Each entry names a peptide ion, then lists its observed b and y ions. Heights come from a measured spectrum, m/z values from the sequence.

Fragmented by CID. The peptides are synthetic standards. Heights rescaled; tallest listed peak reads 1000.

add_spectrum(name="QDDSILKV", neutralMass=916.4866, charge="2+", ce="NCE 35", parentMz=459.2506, peak_mz=[244.0928, 246.1812, 337.7078, 359.1198, 395.2213, 400.7111, 446.1518, 472.3493, 559.3813, 672.3199, 674.4083, 789.4352, 800.4149], h=[90, 910, 20, 1000, 40, 300, 30, 250, 210, 300, 250, 70, 120], annotation=["b2", "y2", "y6++", "b3", "y7++", "b7++", "b4", "y4", "y5", "b6", "y6", "y7", "b7"])

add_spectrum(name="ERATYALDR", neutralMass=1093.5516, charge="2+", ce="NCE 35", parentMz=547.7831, peak_mz=[175.1190, 286.1510, 290.1459, 357.1881, 403.2299, 405.2112, 458.2358, 460.7273, 474.2671, 483.2618, 621.2991, 637.3304, 692.3362, 738.3781, 805.4203, 809.4152, 920.4472], h=[140, 50, 20, 10, 50, 30, 40, 50, 150, 1000, 30, 90, 60, 80, 70, 180, 440], annotation=["y1", "b2", "y2", "b3", "y3", "y7++", "b4", "b8++", "y4", "y8++", "b5", "y5", "b6", "y6", "b7", "y7", "b8"])

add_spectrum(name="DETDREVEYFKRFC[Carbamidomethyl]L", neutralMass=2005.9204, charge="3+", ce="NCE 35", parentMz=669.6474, peak_mz=[245.0768, 362.2021, 435.7364, 461.1514, 517.2680, 569.2384, 581.7893, 595.3021, 617.2526, 642.7726, 706.8201, 723.3970, 746.2952, 773.8954, 784.8706, 831.4089, 845.3635, 858.4048, 870.4655, 881.9327, 938.4202, 974.4061, 1033.5288, 1137.4695, 1162.5714, 1284.5378], h=[71, 71, 107, 107, 1000, 36, 71, 357, 107, 107, 36, 500, 286, 393, 107, 107, 214, 143, 428, 464, 71, 679, 179, 179, 71, 71], annotation=["b2", "y5++", "y6++", "b4", "y7++", "b9++", "y8++", "y4", "b5", "b10++", "b11++", "y5", "b6", "y11++", "b12++", "y12++", "b7", "b13++", "y6", "y13++", "b14++", "b8", "y7", "b9", "y8", "b10"])

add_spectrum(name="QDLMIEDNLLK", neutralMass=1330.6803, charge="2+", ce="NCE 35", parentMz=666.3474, peak_mz=[244.0928, 357.1768, 487.3239, 488.2173, 601.3014, 602.3508, 730.3440, 731.3934, 844.4775, 845.3710, 975.5179, 1088.6021, 1185.5820], h=[67, 167, 100, 200, 100, 300, 33, 1000, 800, 300, 333, 167, 33], annotation=["b2", "b3", "y4", "b4", "b5", "y5", "b6", "y6", "y7", "b7", "y8", "y9", "b10"])

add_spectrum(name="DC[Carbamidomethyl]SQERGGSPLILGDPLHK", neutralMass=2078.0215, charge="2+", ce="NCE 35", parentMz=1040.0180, peak_mz=[397.2558, 494.3085, 609.3355, 666.3569, 730.4226, 776.2992, 779.4410, 794.9439, 833.3206, 841.8938, 890.3421, 892.5251, 898.4358, 902.4892, 966.9653, 977.3741, 982.5046, 1005.6091, 1102.6619, 1187.5110, 1189.6940, 1246.7155, 1300.5950, 1303.7368, 1413.6791, 1470.7006, 1585.7275, 1588.8806, 1795.8644], h=[11, 663, 33, 65, 43, 33, 98, 11, 22, 11, 22, 43, 11, 22, 152, 261, 685, 22, 76, 43, 43, 11, 141, 43, 130, 141, 1000, 54, 98], annotation=["y3", "y4", "y5", "y6", "y14++", "b6", "y7", "y15++", "b7", "b16++", "b8", "y8", "b17++", "y17++", "b18++", "b9", "y18++", "y9", "y10", "b11", "y11", "y12", "b12", "y13", "b13", "b14", "b15", "y15", "b17"])

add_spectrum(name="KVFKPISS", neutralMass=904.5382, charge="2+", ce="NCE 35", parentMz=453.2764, peak_mz=[193.0819, 228.1707, 300.6970, 339.6947, 357.2391, 375.2391, 389.2289, 400.7551, 403.2187, 503.3340, 531.3137, 600.3868, 678.3821, 713.4709, 777.4505, 800.5029], h=[110, 90, 20, 50, 80, 130, 30, 170, 300, 110, 120, 10, 1000, 230, 870, 40], annotation=["y2", "b2", "b5++", "y6++", "b6++", "b3", "y7++", "b7++", "y4", "b4", "y5", "b5", "y6", "b6", "y7", "b7"])

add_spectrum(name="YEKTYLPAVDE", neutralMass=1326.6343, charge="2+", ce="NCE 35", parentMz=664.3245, peak_mz=[263.0874, 293.1132, 362.1558, 421.2082, 433.1929, 483.7502, 522.2559, 530.2457, 533.2844, 590.7979, 643.3297, 685.3192, 798.4033, 806.3931, 895.4560, 907.4407, 966.4931, 1035.5356, 1065.5615, 1180.5885], h=[150, 40, 40, 20, 10, 30, 20, 980, 70, 200, 120, 80, 1000, 20, 30, 40, 130, 120, 410, 40], annotation=["y2", "b2", "y3", "b3", "y4", "b8++", "b4", "y5", "b9++", "b10++", "y6", "b5", "b6", "y7", "b7", "y8", "b8", "y9", "b9", "b10"])

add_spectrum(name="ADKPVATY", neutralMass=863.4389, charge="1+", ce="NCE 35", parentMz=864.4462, peak_mz=[315.1663, 354.1660, 412.2191, 453.2344, 511.2875, 550.2871, 582.3246, 678.3821, 683.3723], h=[30, 30, 30, 10, 270, 1000, 570, 490, 930], annotation=["b3", "y3", "b4", "y4", "b5", "y5", "b6", "y6", "b7"])

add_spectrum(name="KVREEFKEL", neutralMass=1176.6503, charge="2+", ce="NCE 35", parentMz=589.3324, peak_mz=[261.1445, 384.2718, 389.2395, 395.2163, 459.2638, 475.7507, 513.3143, 523.7851, 525.2849, 536.3079, 642.3569, 665.3505, 789.4254, 794.3931, 917.5203, 950.4942, 1049.5626], h=[20, 20, 60, 20, 700, 30, 50, 1000, 100, 110, 200, 10, 190, 10, 310, 30, 20], annotation=["y2", "b3", "y3", "b6++", "b7++", "y7++", "b4", "b8++", "y8++", "y4", "b5", "y5", "b6", "y6", "b7", "y7", "y8"])

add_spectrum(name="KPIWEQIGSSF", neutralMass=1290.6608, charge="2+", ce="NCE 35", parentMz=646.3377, peak_mz=[226.1550, 253.1183, 339.2391, 340.1503, 397.1718, 448.2554, 476.7662, 510.2558, 520.2822, 525.3184, 563.7982, 638.3144, 654.3610, 767.3570, 782.4196, 895.5036, 952.5251, 953.4363, 1039.5571, 1066.5204, 1126.5891, 1163.5731], h=[40, 360, 190, 90, 160, 30, 50, 340, 90, 330, 490, 210, 150, 220, 360, 1000, 400, 410, 860, 80, 300, 10], annotation=["b2", "y2", "b3", "y3", "y4", "b7++", "b8++", "y5", "b9++", "b4", "b10++", "y6", "b5", "y7", "b6", "b7", "b8", "y8", "b9", "y9", "b10", "y10"])

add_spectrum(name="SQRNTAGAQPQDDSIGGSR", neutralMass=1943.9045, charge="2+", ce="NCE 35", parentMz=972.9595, peak_mz=[372.1990, 376.1939, 457.7256, 467.7149, 486.2419, 489.2780, 516.2413, 576.3100, 580.2706, 587.2896, 615.7891, 627.7947, 658.3267, 679.8184, 691.3369, 715.3482, 730.3422, 785.3662, 786.3853, 787.3637, 806.3639, 865.4142, 885.9037, 914.4438, 929.4435, 934.4225, 1031.4752, 1139.5552, 1159.5338, 1230.5709, 1254.5822, 1287.5924, 1358.6295, 1369.6091, 1456.6411, 1459.6771, 1569.7252, 1573.7201, 1626.7467, 1770.8002], h=[40, 40, 10, 50, 30, 50, 20, 960, 170, 40, 10, 20, 70, 20, 770, 60, 20, 20, 110, 70, 80, 80, 10, 360, 30, 40, 330, 60, 30, 50, 890, 110, 60, 1000, 20, 50, 30, 70, 20, 40], annotation=["b3", "y4", "b9++", "y9++", "b4", "y5", "y10++", "y6", "y11++", "b5", "y12++", "b12++", "b6", "y14++", "y7", "b7", "y15++", "b15++", "b8", "y16++", "y8", "y17++", "b18++", "b9", "y18++", "y9", "y10", "b11", "y11", "y12", "b12", "y13", "y14", "b13", "b14", "y15", "b15", "y16", "b16", "b18"])

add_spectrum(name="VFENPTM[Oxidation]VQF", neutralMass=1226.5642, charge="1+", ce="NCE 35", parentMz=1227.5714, peak_mz=[490.2296, 540.2487, 641.2963, 688.3301, 738.3491, 835.3655, 852.3920, 934.4339, 981.4346, 1062.4924, 1128.5031], h=[10, 30, 20, 70, 560, 370, 280, 1000, 90, 690, 20], annotation=["b4", "y4", "y5", "b6", "y6", "b7", "y7", "b8", "y8", "b9", "y9"])